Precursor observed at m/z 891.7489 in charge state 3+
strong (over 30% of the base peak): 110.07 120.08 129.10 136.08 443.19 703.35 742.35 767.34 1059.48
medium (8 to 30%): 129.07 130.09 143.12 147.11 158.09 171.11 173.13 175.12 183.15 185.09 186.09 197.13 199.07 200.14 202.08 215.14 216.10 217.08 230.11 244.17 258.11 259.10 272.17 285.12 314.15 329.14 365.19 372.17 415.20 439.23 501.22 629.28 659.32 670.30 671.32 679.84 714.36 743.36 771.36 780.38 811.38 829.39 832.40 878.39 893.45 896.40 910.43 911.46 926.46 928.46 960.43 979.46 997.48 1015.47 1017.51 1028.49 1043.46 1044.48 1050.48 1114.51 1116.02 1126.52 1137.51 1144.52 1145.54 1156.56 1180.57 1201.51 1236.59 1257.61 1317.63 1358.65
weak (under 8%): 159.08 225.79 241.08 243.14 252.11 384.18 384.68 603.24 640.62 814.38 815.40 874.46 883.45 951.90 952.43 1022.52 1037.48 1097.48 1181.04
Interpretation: AYHEQLSVSEITNSAFEPSSMM[Oxidation]AK - favoured, 70% / AYHEQLSVSEITNSAFEPSSM[Oxidation]MAK - outside chance, 20%
These differ only in where the modification sits.
Peak labels (best match): [(147.11, "y(1)"), (365.19, "y(3)"), (767.34, "y(7)"), (896.40, "y(8)"), (1043.46, "y(9)"), (1114.51, "y(10)"), (1201.51, "y(11)"), (372.17, "b(3)"), (501.22, "b(4)"), (629.28, "b(5)"), (742.35, "b(6)"), (829.39, "b(7)"), (415.20, "b(7)(2+)"), (928.46, "b(8)"), (1015.47, "b(9)"), (1144.52, "b(10)"), (1257.61, "b(11)"), (1358.65, "b(12)"), (679.84, "b(12)(2+)"), (780.38, "b(14)(2+)"), (129.10, "y(1)-18"), (130.09, "y(1)-17"), (200.14, "y(2)-18"), (703.35, "y(7)-64"), (878.39, "y(8)-18"), (979.46, "y(9)-64"), (1097.48, "y(10)-17"), (811.38, "b(7)-18"), (910.43, "b(8)-18"), (997.48, "b(9)-18"), (1126.52, "b(10)-18"), (671.32, "b(12)-17(2+)"), (771.36, "b(14)-18(2+)"), (1037.48, "b(19)-17(2+)"), (714.36, "a(6)"), (110.07, "imm H"), (120.08, "imm F"), (136.08, "imm Y")]

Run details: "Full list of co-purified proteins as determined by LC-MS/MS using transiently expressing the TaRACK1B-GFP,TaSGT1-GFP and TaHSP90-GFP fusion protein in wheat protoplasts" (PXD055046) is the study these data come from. Material from Triticum aestivum was analysed. GFP-tagged wheat proteins TaRACK1B, TaSGT1 and TaHSP90 were transiently expressed in wheat protoplasts and immunoprecipitated to identify their co-purifying interacting proteins by LC-MS/MS. Each run holds the pull-down of one bait protein. enzyme=trypsin. Ion dissociation was performed by HCD.